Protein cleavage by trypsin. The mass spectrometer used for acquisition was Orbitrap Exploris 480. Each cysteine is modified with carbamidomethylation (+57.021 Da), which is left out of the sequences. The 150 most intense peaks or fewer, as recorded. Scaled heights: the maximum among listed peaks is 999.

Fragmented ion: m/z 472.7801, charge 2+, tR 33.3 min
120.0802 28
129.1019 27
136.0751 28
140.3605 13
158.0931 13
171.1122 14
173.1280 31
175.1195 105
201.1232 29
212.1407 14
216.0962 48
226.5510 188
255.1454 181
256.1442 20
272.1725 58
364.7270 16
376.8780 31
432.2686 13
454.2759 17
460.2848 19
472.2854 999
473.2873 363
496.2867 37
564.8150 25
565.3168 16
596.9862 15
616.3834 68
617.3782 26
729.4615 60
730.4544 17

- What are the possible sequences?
  SQIGVATLR
Confidence in the match: very strong, 98%

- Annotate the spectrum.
  158.0931 [y1-NH3]; 175.1195 [y1]; 216.0962 [b2]; 460.2848 [y4]; 616.3834 [y6]; 729.4615 [y7]

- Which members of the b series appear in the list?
  b2.